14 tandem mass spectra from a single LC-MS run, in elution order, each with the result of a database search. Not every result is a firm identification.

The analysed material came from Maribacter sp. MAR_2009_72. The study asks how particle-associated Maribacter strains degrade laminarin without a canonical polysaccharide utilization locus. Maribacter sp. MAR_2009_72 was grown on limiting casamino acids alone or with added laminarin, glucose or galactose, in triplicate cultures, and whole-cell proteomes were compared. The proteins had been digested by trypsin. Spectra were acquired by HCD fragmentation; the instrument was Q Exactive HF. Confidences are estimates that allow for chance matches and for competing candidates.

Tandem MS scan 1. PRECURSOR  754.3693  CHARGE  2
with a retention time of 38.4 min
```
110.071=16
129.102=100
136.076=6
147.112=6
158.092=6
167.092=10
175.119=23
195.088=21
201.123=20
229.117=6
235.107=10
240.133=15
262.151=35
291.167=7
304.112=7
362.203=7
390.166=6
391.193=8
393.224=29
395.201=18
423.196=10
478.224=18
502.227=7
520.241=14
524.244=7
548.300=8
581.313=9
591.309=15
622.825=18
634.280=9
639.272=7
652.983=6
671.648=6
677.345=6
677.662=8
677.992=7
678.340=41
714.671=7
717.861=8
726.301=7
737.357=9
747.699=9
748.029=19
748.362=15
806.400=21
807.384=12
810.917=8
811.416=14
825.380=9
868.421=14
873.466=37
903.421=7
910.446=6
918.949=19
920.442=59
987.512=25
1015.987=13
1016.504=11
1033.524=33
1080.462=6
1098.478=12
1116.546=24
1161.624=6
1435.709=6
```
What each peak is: 129.102: y(1)-H2O; 147.112: y(1); 235.107: a(2); 291.167: y(3); 362.203: y(4); 391.193: b(3); 502.227: b(4)-H2O; 520.241: b(4); 548.300: y(6); 622.825: y(12)^2; 634.280: b(5); 677.345: y(7); 873.466: y(9); 987.512: y(10); 1116.546: y(11)
Likeliest peptide: DFKENPVESVAGSK with an M+1 precursor (0.90)
Modified residues: none | Bond coverage: 9 of 13

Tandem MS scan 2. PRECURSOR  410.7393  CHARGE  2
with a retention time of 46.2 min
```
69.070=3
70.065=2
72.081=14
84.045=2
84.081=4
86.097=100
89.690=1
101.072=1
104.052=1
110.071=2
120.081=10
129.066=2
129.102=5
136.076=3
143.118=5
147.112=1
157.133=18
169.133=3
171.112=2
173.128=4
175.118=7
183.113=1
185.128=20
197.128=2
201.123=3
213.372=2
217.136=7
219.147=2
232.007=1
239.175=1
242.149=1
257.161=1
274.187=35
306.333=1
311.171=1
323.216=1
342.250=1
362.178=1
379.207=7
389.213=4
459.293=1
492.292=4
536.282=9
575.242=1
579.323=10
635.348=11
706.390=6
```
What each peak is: 72.081: imm(V); 86.097: imm(L/I); 120.081: imm(F); 143.118: int(AV-CO); 157.133: a(2); 171.112: int(AV); 175.118: y(1); 185.128: b(2); 257.161: y(2)-NH3; 274.187: y(2); 389.213: y(3); 536.282: y(4); 635.348: y(5); 706.390: y(6)
Likeliest peptide: IAVFDVR with an M+1 precursor (0.99)
Modified residues: none | Bond coverage: 6 of 6

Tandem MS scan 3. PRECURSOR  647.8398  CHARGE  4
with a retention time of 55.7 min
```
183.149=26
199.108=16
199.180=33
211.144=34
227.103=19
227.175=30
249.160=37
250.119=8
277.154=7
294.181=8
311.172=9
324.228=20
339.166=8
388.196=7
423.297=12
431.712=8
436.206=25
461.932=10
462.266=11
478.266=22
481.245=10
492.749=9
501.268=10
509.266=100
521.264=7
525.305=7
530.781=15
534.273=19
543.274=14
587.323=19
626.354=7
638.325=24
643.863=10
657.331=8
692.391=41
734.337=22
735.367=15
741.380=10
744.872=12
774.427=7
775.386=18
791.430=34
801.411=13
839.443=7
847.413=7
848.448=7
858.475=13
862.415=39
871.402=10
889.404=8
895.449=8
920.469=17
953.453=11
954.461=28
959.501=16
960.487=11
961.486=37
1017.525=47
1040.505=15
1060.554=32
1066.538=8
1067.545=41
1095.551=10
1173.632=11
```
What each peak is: 324.228: int(PLI); 388.196: y(7)^2; 423.297: int(PLIV); 431.712: y(8)^2; 461.932: y(13)^3; 462.266: y(13)^3 isotope; 481.245: y(9)^2; 525.305: b(5); 530.781: y(10)^2; 587.323: y(11)^2; 626.354: b(6); 638.325: y(6); 643.863: y(12)^2; 692.391: y(13)^2; 741.380: b(7); 775.386: y(7); 862.415: y(8); 961.486: y(9); 1040.505: b(10); 1060.554: y(10); 1173.632: y(11)
Likeliest peptide: N[+0.9840]AKPLTDQGNYPLIVVSHGYVGSR with an M+2 precursor (0.90)
Modified residues: deamidation on N1 | Bond coverage: 12 of 23

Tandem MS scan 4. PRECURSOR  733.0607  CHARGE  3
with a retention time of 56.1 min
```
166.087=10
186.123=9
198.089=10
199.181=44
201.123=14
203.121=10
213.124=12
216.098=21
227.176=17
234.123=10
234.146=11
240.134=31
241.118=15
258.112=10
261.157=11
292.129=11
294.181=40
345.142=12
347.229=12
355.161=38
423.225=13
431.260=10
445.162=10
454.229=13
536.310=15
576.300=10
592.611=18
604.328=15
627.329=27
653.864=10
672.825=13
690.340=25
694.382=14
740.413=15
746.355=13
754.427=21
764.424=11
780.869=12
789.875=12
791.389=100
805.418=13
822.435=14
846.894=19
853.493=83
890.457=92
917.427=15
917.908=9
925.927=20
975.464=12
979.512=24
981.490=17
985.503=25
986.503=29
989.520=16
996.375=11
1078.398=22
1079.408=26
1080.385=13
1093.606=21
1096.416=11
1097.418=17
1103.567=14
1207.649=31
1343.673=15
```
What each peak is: 199.181: a(2); 227.176: b(2); 234.146: y(2); 347.229: y(3); 355.161: int(PE[+14.0157]N); 454.229: int(VPE[+14.0157]N); 604.328: b(11)^2; 653.864: b(12)^2; 754.427: b(7); 853.493: b(8); 1093.606: b(10); 1207.649: b(11)
Likeliest peptide: IIGLGHYVPE[+14.0157]NVVTNDDLSK (0.40)

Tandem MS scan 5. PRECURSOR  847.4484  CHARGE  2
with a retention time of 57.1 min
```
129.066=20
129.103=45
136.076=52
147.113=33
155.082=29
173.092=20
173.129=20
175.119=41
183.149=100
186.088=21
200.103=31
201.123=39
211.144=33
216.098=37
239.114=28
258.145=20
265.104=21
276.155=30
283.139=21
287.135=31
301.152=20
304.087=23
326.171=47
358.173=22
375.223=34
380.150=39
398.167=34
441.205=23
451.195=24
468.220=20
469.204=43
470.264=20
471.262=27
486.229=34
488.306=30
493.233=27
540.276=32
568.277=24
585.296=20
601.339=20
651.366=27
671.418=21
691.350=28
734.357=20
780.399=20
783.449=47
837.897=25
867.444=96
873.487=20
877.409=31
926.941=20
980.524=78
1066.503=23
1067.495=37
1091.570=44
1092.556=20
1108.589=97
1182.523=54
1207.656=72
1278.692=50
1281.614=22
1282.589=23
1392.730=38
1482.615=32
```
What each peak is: 129.066: b(2); 129.103: y(1)-H2O; 136.076: imm(Y); 147.113: y(1); 155.082: int(AT-H2O); 173.092: int(AT); 173.129: int(IS-CO); 186.088: int(NA); 200.103: b(3); 201.123: int(IS); 216.098: int(TN); 258.145: y(2)-H2O; 276.155: y(2); 283.139: b(4)-H2O; 287.135: int(ATN); 301.152: b(4); 358.173: int(AATN); 375.223: y(3); 398.167: b(5)-NH3; 468.220: b(6)-H2O; 469.204: b(6)-NH3; 486.229: b(6); 488.306: y(4); 568.277: b(7)-NH3; 585.296: b(7); 651.366: y(5); 867.444: y(7); 980.524: y(8); 1091.570: y(9)-NH3; 1108.589: y(9); 1207.656: y(10); 1278.692: y(11); 1392.730: y(12)
Likeliest peptide: GAATNAVQISEYLVEK with an M+1 precursor (0.99)
Modified residues: none | Bond coverage: 13 of 15

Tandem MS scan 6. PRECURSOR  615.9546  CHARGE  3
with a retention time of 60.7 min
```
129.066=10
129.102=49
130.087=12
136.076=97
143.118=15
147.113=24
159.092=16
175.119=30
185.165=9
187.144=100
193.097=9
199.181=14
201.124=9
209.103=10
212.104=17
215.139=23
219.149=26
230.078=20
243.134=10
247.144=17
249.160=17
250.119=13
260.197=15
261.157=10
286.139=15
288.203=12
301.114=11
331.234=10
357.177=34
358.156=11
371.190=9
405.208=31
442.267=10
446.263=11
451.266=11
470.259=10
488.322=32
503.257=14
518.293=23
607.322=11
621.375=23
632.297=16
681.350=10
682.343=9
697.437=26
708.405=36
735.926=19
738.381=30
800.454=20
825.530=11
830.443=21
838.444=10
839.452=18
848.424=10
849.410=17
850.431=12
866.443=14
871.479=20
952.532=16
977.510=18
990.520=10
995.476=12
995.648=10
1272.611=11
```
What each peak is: 129.102: y(1)-H2O; 130.087: y(1)-NH3; 136.076: imm(Y); 147.113: y(1); 159.092: imm(W); 230.078: b(2); 261.157: y(2); 301.114: b(3); 371.190: int(LEQ); 405.208: y(4); 518.293: y(5); 681.350: y(6); 738.381: y(7); 848.424: y(8)-H2O; 849.410: y(8)-NH3; 866.443: y(8); 995.476: y(9)
Likeliest peptide: NDASWYLEQGYLGSNK with an M+1 precursor (0.99)
Modified residues: none | Bond coverage: 10 of 15

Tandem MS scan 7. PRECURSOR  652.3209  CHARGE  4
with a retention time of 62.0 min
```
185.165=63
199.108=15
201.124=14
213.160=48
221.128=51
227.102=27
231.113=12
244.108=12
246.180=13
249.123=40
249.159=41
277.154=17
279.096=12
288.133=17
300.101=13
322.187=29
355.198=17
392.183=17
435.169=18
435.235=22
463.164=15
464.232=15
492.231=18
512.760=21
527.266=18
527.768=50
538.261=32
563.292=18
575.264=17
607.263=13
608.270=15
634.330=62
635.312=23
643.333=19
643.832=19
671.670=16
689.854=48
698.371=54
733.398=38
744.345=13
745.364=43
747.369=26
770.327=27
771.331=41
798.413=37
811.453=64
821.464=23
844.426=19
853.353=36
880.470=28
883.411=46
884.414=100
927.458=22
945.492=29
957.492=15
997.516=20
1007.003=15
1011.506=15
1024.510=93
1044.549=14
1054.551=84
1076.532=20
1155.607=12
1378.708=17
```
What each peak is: 300.101: b(3)-NH3; 322.187: y(2); 355.198: int(PEK); 392.183: int(IYD); 463.164: b(4)-NH3; 464.232: y(7)^2; 512.760: y(8)^2; 538.261: y(4); 575.264: b(5)-H2O; 671.670: y(16)^3; 689.854: y(11)^2; 747.369: y(12)^2; 798.413: y(6); 853.353: b(7)-H2O; 927.458: y(7); 1007.003: y(16)^2; 1024.510: y(8); 1378.708: y(11)
Likeliest peptide: QGMYIYDIKDPEKPEFISEFR with an M+1 precursor (0.90)
Modified residues: none | Bond coverage: 8 of 20

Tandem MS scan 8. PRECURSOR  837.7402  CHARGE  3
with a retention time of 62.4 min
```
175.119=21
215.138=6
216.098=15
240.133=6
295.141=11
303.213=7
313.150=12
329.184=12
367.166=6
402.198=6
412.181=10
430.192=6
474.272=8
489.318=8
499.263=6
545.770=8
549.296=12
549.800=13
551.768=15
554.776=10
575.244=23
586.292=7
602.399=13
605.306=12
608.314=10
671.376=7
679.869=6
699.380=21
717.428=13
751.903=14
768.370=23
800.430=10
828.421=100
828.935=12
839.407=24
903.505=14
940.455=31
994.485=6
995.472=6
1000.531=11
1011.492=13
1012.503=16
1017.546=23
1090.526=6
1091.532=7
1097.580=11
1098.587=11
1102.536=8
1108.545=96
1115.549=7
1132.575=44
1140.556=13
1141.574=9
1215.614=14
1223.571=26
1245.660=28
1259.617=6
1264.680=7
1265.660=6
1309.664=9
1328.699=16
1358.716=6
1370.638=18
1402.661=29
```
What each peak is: 175.119: y(1); 216.098: int(SQ); 295.141: int(PSQ-H2O); 313.150: int(PSQ); 474.272: y(4); 499.263: b(5); 545.770: y(10)-H2O^2; 554.776: y(10)^2; 575.244: int(PSQFD); 586.292: b(6); 605.306: y(5); 699.380: b(7); 768.370: y(6); 800.430: a(8); 828.421: b(8); 839.407: y(7); 940.455: y(8); 995.472: b(10)-NH3; 1011.492: y(9); 1012.503: b(10); 1090.526: y(10)-H2O; 1091.532: y(10)-H2O isotope; 1108.545: y(10); 1140.556: b(11); 1223.571: y(11); 1370.638: y(12); 1402.661: b(13)
Likeliest peptide: GGRVESIEPSQFDPATAYMALDR with an M+1 precursor (0.99)
Modified residues: none | Bond coverage: 15 of 22

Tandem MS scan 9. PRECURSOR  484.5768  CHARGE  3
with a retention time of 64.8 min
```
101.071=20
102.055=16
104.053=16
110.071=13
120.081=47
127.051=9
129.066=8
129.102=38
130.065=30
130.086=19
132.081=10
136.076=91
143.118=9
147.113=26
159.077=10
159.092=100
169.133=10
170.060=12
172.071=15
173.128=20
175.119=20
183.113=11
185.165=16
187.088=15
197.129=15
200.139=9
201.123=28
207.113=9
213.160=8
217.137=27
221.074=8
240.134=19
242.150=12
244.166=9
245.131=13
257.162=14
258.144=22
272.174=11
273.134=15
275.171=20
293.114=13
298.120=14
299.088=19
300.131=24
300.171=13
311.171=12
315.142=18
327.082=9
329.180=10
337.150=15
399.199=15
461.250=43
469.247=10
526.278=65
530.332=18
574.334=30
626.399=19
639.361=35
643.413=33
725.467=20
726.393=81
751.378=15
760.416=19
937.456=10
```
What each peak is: 101.071: imm(Q); 102.055: imm(E); 129.102: y(1)-H2O; 130.086: y(1)-NH3; 136.076: imm(Y); 147.113: y(1); 159.092: imm(W); 172.071: b(2); 257.162: y(2)-H2O; 258.144: y(2)-NH3; 275.171: y(2); 300.131: b(3); 399.199: b(4); 461.250: y(3); 574.334: y(4); 760.416: y(5)
Likeliest peptide: GNQVYEWLWQK with an M+1 precursor (0.99)
Modified residues: none | Bond coverage: 8 of 10

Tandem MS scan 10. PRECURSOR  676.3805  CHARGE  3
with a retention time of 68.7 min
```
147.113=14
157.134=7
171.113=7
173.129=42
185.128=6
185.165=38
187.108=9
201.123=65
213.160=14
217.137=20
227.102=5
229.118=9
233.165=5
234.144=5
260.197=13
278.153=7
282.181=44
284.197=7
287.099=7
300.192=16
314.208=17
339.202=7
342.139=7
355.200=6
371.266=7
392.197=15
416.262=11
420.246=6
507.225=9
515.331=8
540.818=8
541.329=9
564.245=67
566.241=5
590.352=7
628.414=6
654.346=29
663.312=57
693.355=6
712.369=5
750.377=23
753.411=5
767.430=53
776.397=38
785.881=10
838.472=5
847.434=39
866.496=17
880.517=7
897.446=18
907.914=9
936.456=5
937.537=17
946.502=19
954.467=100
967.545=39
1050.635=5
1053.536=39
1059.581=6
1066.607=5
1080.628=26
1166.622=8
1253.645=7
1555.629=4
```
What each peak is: 147.113: y(1); 157.134: int(LA-CO); 171.113: int(VA); 173.129: a(2); 185.128: int(LA); 185.165: int(VI-CO); 201.123: b(2); 213.160: int(VI); 227.102: int(PE); 229.118: int(DL); 278.153: y(2); 284.197: int(AIV); 287.099: int(GDN); 314.208: b(3); 355.200: int(PEK); 392.197: y(3); 507.225: y(4); 540.818: b(10)^2; 564.245: y(5); 590.352: b(11)^2; 654.346: int(PEKDLA); 663.312: y(6); 776.397: y(7); 847.434: y(8); 946.502: y(9); 967.545: b(9); 1059.581: y(10); 1080.628: b(10)
Likeliest peptide: TVIPEKDLAIVALVGDNMK with an M+1 precursor (0.99)
Modified residues: none | Bond coverage: 12 of 18

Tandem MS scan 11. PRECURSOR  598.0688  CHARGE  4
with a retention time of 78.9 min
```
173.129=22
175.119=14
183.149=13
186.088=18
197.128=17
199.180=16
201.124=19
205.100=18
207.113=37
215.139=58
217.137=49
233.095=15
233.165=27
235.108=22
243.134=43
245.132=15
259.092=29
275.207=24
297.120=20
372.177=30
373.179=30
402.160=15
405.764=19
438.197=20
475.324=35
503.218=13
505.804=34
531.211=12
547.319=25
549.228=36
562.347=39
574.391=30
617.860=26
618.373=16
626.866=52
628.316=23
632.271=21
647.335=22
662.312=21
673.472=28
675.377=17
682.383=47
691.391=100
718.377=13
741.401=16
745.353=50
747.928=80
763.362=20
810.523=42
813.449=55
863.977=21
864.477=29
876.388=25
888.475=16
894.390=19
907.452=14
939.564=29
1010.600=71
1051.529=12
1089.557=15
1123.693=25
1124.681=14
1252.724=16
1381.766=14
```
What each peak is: 173.129: int(SL-CO); 186.088: int(GQ); 197.128: int(LT-H2O); 201.124: int(SL); 205.100: int(TM-CO); 207.113: a(2); 215.139: int(LT); 217.137: int(MI-CO); 233.095: int(TM); 235.108: b(2); 243.134: int(IE); 245.132: int(MI); 259.092: int(EE); 275.207: y(2); 372.177: int(IEE); 402.160: int(SEGQ); 405.764: y(7)^2; 475.324: y(4); 503.218: int(MIEE); 505.804: y(9)^2; 549.228: b(5); 562.347: y(10)^2; 574.391: y(5); 617.860: y(11)-H2O^2; 626.866: y(11)^2; 662.312: b(6); 682.383: y(12)-H2O^2; 691.391: y(12)^2; 745.353: b(7)-H2O; 747.928: y(13)^2; 763.362: b(7); 810.523: y(7); 813.449: y(14)^2; 863.977: y(15)^2; 864.477: y(15)^2 isotope; 876.388: b(8)-H2O; 894.390: b(8); 939.564: y(8); 1010.600: y(9); 1123.693: y(10); 1252.724: y(11); 1381.766: y(12)
Likeliest peptide: FSEGQLTMIEEIAEHVVSLKK with an M+1 precursor (0.99)
Modified residues: none | Bond coverage: 14 of 20

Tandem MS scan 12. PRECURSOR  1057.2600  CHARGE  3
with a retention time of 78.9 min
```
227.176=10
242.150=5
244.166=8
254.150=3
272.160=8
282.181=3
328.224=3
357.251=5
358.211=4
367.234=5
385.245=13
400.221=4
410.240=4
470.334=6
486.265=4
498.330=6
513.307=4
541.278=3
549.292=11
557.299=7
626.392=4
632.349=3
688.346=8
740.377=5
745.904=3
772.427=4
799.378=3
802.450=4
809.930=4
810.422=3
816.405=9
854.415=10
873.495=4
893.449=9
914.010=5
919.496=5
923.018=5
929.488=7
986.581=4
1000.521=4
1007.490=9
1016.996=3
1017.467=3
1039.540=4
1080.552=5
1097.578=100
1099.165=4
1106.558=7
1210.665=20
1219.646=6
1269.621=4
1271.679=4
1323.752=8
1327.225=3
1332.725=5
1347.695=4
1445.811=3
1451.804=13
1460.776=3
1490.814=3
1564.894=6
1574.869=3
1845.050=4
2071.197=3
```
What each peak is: 227.176: b(2); 242.150: int(IQ); 244.166: y(2); 254.150: int(LTG-H2O); 272.160: int(LTG); 282.181: int(IPA); 328.224: b(3); 357.251: a(4); 358.211: y(3); 367.234: b(4)-H2O; 385.245: b(4); 400.221: int(TGIQ); 410.240: int(PAIQ); 470.334: a(5); 486.265: y(4); 498.330: b(5); 541.278: int(PAIQM); 549.292: y(10)^2; 557.299: y(5); 626.392: b(6); 632.349: int(PHLGNI); 688.346: y(6); 745.904: b(15)^2; 799.378: y(7)-NH3; 802.450: b(16)^2; 816.405: y(7); 914.010: b(19)-H2O^2; 923.018: b(19)^2; 929.488: y(8); 1000.521: y(9); 1080.552: y(10)-NH3; 1097.578: y(10); 1210.665: y(11); 1323.752: y(12); 1327.225: y(26)-NH3^2; 1451.804: y(14); 1490.814: b(15); 1564.894: y(15); 2071.197: b(21)
Likeliest peptide: ILTGIQSTGTPHLGNILGAIIPAIQMAQNPK with an M+2 precursor (0.99)
Modified residues: none | Bond coverage: 19 of 30

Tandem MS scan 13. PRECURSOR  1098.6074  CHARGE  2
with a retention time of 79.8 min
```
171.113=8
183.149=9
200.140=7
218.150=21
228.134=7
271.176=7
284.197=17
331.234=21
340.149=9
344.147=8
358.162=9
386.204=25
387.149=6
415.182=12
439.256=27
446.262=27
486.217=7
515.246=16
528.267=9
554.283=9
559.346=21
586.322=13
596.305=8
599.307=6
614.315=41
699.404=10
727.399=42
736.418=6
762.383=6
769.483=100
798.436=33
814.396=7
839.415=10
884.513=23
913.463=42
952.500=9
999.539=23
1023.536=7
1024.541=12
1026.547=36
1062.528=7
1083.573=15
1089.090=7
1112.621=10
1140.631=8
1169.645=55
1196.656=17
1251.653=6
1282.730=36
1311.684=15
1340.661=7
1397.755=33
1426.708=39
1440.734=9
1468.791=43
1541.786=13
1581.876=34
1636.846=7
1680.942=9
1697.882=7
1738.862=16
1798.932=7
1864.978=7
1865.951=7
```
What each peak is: 171.113: int(LG); 200.140: b(2); 218.150: y(2); 271.176: b(3); 284.197: int(VLA); 331.234: y(3); 344.147: int(DEV); 386.204: b(4); 387.149: int(AADE); 415.182: int(ADEV); 439.256: int(DPIL); 446.262: y(4); 515.246: b(5); 559.346: y(5); 586.322: a(6); 596.305: b(6)-H2O; 614.315: b(6); 699.404: a(7); 727.399: b(7); 762.383: b(15)^2; 769.483: y(7); 798.436: b(8); 884.513: y(8); 913.463: b(9); 999.539: y(9); 1026.547: b(10); 1083.573: b(11); 1089.090: precursor-H2O^2; 1112.621: y(10); 1169.645: y(11); 1196.656: b(12); 1282.730: y(12); 1311.684: b(13); 1397.755: y(13); 1426.708: b(14); 1468.791: y(14); 1581.876: y(15); 1636.846: b(16); 1680.942: y(16)
Likeliest peptide: KAADEVLADLGIDDPILDIAK with an M+1 precursor (0.90)
Modified residues: none | Bond coverage: 18 of 20

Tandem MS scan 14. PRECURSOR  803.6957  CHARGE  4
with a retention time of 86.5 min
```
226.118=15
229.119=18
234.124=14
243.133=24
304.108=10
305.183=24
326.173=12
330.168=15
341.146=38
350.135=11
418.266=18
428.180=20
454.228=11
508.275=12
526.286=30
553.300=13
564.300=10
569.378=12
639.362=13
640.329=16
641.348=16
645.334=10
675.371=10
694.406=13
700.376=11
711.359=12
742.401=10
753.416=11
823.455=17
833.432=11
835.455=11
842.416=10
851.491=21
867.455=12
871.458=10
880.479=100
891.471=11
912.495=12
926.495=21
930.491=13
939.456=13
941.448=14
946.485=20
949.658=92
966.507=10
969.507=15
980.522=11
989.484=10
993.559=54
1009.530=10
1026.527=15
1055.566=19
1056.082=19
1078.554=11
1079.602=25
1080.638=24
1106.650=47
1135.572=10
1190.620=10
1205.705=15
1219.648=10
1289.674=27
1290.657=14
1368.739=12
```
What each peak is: 229.119: b(2); 305.183: y(3); 326.173: b(3); 341.146: int(PQD); 350.135: int(GEY); 418.266: y(4); 428.180: int(SPQD); 454.228: int(PQDL); 553.300: b(5); 675.371: b(12)-NH3^2; 694.406: y(6); 823.455: y(7); 867.455: b(8); 880.479: y(8); 980.522: b(9); 993.559: y(9); 1079.602: b(10); 1106.650: y(10); 1205.705: y(11)
Likeliest peptide: IDPINKGELVWTVSPQDLVIIGEYLLTGK with an M+1 precursor (0.90); IDPINKGELVWTVSPQ[+0.9840]DLVIIGEYLLTGK (0.05)
The 1 Da shift has two readings: isotope or deamidation.
Modified residues: none | Bond coverage: 14 of 28